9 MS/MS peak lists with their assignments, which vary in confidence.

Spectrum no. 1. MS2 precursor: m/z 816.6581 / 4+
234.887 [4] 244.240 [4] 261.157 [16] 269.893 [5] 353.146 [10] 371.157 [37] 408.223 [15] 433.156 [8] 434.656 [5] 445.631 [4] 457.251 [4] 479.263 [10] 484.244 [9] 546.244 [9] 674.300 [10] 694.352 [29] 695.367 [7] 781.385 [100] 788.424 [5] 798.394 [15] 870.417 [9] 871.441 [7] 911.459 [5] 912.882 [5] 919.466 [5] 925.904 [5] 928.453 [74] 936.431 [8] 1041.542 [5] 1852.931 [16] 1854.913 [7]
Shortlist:
1. TDTDLQYVYDVLK[Carbamidomethyl]QIPASDLFSSQAFGGK - 55%
2. TDTDLQYVYD[Carbamidomethyl]VLKQIPASDLFSSQAFGGK - 10%
Fragment assignments for the leading candidate: y(8) = 781.385 | y(9) = 928.453 | internal-PASD = 371.157 | y(7) = 694.352 | y(3) = 261.157 | b(15) = 1852.931 | y(4) = 408.223 | y(5) = 479.263 | b(6) = 674.300 | b(5) = 546.244 | internal-PASDL = 484.244 | b(14)++ = 870.417 | b(8) = 936.431 | b(4) = 433.156 | y(17)++ = 919.466 | y(10) = 1041.542

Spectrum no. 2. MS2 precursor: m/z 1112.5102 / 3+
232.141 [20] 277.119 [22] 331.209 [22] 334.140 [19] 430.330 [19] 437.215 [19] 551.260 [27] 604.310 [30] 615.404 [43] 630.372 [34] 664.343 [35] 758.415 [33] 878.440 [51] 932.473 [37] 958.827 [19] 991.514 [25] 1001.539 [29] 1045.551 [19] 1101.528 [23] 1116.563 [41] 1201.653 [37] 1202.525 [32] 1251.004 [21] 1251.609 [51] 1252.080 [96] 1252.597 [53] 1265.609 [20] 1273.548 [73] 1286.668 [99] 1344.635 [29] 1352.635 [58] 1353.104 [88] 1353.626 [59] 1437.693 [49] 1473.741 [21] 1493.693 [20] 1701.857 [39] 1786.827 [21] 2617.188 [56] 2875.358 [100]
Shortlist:
1. GGAFEGISN[Deamidated]GPFGHGYGEGAGEGIDELEWIVGR - 30%
Fragment assignments: y(11) = 1286.668 | y(26)++ = 1352.635 | y(25) = 2617.188 | y(24)++ = 1251.609 | y(28)++ = 1437.693 | y(9) = 1116.563 | y(5) = 630.372 | y(8) = 1001.539 | y(3) = 331.209 | y(17) = 1786.827 | y(29)-NH3++ = 1493.693 | y(2) = 232.141 | internal-FEG = 334.140

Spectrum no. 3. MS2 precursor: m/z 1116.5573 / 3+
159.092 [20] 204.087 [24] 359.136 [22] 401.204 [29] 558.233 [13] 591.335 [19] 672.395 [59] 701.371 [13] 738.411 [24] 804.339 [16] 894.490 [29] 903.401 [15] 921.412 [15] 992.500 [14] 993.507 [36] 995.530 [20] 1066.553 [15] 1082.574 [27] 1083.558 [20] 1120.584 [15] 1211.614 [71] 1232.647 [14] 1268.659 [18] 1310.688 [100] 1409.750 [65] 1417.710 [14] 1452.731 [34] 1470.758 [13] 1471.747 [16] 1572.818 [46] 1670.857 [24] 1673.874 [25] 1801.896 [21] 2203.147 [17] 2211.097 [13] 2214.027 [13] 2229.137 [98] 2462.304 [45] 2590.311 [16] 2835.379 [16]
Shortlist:
1. ATLDIDEQGTTAAAVTGVEIRPTSYDPLSDLK - 90%
Elemental formula: C144H235N37O54 | Residues whose order the peaks leave open: A1-D4, D6-E7, G9-T11, V15-D26, P27-K32
Fragment assignments: y(6) = 672.395 | y(24) = 2462.304 | b(4) = 401.204 | y(18)++ = 995.530 | y(21) = 2203.147 | y(25) = 2590.311 | y(20)++ = 1066.553 | y(27)++ = 1417.710

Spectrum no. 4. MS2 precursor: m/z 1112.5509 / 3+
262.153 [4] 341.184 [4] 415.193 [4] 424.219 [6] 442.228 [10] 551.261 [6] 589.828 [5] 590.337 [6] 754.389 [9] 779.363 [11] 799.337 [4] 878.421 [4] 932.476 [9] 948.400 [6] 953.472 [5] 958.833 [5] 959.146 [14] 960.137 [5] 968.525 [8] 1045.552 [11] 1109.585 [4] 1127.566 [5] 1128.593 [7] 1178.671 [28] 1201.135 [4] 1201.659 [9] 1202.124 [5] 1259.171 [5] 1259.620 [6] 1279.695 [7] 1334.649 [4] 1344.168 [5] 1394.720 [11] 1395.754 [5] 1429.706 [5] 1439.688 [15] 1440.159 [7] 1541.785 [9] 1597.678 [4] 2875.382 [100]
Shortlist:
1. GSLTTPPC[Carbamidomethyl]FESVMWTVFDTPITLSHNQIR via the M+1 peak - 90%
Elemental formula: C149H228N38O45S2 | Residues whose order the peaks leave open: G1-T5, P6-V16, P20-I21, T22-L23, S24-R29
Fragment assignments: y(24) = 2875.382 | y(10) = 1178.671 | y(12) = 1394.720 | b(5)-H2O = 442.228 | y(6) = 754.389 | y(13) = 1541.785 | y(8) = 968.525 | y(11) = 1279.695 | y(10)++ = 589.828 | b(4)-H2O = 341.184

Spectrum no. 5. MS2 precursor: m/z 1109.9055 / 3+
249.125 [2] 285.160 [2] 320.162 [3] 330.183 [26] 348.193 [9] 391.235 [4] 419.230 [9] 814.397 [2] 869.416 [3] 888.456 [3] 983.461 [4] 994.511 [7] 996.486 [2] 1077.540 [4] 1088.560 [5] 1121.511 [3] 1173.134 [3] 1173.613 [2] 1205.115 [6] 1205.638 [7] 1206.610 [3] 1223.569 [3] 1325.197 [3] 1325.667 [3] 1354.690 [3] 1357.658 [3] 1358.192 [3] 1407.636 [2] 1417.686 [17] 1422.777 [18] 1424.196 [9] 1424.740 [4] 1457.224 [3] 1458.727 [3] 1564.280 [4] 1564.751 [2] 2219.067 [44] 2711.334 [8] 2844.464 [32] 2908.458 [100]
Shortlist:
1. VTFAPVSTDGQAQRPLQLPVTHNAYAELM[Oxidation]R via the M+1 peak - 60%
Fragment assignments: y(26) = 2908.458 | y(26)-CH4SO = 2844.464 | b(3)-H2O = 330.183 | y(12) = 1417.686 | b(4) = 419.230 | b(3) = 348.193 | y(21)++ = 1205.115 | y(8) = 983.461 | a(4) = 391.235 | b(14) = 1458.727 | internal-TFA = 320.162 | y(7) = 869.416

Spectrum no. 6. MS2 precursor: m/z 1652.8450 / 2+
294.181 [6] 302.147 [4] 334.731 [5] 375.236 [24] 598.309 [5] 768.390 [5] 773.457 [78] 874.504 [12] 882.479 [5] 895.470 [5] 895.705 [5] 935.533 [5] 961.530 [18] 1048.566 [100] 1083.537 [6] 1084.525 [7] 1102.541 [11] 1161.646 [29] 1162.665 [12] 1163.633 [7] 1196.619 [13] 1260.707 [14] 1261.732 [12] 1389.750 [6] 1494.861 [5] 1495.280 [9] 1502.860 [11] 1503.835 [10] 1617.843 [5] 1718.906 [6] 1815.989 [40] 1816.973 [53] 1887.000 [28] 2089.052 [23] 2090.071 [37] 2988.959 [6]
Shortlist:
1. DSLPLTGTQSTISDAPTDLEVISSTPTSITVR via the M+2 peak - 90%
Elemental formula: C140H236N36O55 | Residues whose order the peaks leave open: D1-I12, S13-D14, P26-I29, T30-R32
Fragment assignments: y(10) = 1048.566 | y(7) = 773.457 | y(17) = 1815.989 | y(20) 13C = 2090.071 | y(11) = 1161.646 | y(18) = 1887.000 | y(3) = 375.236 | y(20) = 2089.052 | y(9) = 961.530 | y(12) = 1260.707 | b(12)-H2O = 1196.619 | y(8) = 874.504 | y(14) = 1502.860 | b(11)-NH3 = 1084.525 | b(11)-H2O = 1083.537 | y(13) = 1389.750 | y(16) = 1718.906 | y(15) = 1617.843

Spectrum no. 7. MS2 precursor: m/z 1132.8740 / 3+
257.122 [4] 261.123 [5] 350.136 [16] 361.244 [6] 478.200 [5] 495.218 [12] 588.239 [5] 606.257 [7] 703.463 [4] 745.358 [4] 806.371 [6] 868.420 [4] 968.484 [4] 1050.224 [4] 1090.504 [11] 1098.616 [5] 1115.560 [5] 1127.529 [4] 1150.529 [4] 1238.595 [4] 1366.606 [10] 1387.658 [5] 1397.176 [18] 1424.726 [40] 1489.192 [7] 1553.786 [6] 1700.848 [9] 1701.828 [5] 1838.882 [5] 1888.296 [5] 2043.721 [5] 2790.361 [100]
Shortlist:
1. FSDAGQPMSFTLEFHFEPNDFFTQTILTK via the M+1 peak - 90%
Elemental formula: C158H223N35O47S | Residues whose order the peaks leave open: F1-D3, A4-G5, P7-H15, P18-D20, F21-I26, L27-K29
Fragment assignments: y(23) = 2790.361 | y(12) = 1424.726 | b(3) = 350.136 | y(14) = 1700.848 | b(6) = 606.257 | y(3) = 361.244 | y(13) = 1553.786 | b(5) = 478.200 | y(9) = 1098.616 | b(6)-H2O = 588.239

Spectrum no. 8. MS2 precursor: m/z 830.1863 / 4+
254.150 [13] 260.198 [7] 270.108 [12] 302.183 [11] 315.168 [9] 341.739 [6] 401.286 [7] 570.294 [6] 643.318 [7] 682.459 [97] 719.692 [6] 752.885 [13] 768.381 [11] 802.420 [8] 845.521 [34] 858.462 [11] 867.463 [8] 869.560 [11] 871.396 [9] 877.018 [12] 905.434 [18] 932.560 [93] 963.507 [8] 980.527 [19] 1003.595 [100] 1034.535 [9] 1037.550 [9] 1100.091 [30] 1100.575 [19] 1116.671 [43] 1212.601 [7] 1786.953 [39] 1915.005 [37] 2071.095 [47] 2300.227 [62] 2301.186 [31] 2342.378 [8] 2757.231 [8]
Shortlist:
1. DTANPGVLVLLGC[Carbamidomethyl]GTISSTC[Carbamidomethyl]GQLASYPLALIR - 90%
Elemental formula: C144H241N39O46S2 | Residues whose order the peaks leave open: D1-L8, L11-Q22, P27-A29, L30-R32
Fragment assignments: y(9) = 1003.595 | y(6) = 682.459 | y(8) = 932.560 | y(10) = 1116.671 | y(7) = 845.521 | b(10) = 980.527 | internal-PGV = 254.150 | b(3)-H2O = 270.108 | b(8) = 768.381 | b(9) = 867.463 | b(10)-NH3 = 963.507 | y(3) = 401.286 | y(6)++ = 341.739

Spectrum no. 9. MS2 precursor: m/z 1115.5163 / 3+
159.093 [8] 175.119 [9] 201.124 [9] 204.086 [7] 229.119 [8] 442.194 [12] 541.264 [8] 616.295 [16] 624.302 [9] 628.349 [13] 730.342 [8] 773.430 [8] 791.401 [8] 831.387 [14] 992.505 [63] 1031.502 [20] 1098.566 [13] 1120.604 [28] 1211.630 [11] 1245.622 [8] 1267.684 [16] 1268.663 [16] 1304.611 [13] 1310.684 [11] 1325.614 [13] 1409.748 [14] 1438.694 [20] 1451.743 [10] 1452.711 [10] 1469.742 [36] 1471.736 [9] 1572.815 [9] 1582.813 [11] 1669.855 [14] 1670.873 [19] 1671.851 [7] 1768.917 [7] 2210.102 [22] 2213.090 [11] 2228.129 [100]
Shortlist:
1. DLSC[Carbamidomethyl]FIIEGAEREDEGNYTITVTNPAGEDK via the M+1 peak - 60%
Fragment assignments: y(10) = 1031.502 | y(6) = 616.295 | y(8) = 831.387 | y(24)++ = 1304.611 | a(2) = 201.124 | y(7) = 730.342 | y(12) = 1245.622 | b(2) = 229.119

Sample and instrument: Species of origin: Danio rerio. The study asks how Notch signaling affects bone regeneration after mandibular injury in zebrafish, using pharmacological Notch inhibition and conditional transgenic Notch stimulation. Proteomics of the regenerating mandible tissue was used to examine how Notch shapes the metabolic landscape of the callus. Digestion of the proteins employed trypsin. Mass spectrometer: Q Exactive HF. Fragments with a clear isotope pattern were recalculated as singly charged ions.